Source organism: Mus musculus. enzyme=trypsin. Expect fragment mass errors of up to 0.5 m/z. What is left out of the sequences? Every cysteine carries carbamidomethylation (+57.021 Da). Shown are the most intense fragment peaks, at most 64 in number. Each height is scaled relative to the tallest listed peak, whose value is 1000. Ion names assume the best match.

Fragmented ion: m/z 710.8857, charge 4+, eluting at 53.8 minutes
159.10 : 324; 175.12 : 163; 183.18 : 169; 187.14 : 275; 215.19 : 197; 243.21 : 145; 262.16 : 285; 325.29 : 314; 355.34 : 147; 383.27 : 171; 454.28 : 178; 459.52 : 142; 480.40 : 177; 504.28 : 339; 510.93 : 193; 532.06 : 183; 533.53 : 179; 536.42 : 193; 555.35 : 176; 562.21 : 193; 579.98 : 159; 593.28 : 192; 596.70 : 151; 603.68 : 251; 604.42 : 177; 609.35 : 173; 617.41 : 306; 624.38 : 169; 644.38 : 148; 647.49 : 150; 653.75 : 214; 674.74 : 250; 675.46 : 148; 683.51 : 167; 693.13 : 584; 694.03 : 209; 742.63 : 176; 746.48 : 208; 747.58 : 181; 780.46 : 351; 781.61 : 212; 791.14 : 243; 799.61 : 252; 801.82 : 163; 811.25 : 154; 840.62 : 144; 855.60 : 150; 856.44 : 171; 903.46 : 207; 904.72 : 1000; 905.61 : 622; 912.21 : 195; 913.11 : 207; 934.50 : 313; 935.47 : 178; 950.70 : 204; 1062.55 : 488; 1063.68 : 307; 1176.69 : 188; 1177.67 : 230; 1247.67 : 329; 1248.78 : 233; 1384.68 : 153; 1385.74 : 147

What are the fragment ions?
175.12 -> y1, 262.16 -> y2, 504.28 -> y4, 617.41 -> y5, 780.46 -> y6, 1062.55 -> y9, 1176.69 -> y10, 1247.67 -> y11, 624.38 -> y11^2, 1384.68 -> y12, 693.13 -> y12^2, 742.63 -> y13^2, 799.61 -> y14^2, 533.53 -> y14^3, 856.44 -> y15^2, 904.72 -> y16^2, 603.68 -> y16^3, 215.19 -> b2, 934.50 -> b7, 383.27 -> b3-H2O, 187.14 -> a2, 532.06 -> y9^2 or b13^3, 159.10 -> imm W, 781.61 -> y6+i, 935.47 -> b7+i, 1063.68 -> y9+i, 1248.78 -> y11+i, 1385.74 -> y12+i

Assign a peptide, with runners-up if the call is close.
LTWYKNQVPINVHANPGKYIIESR 99%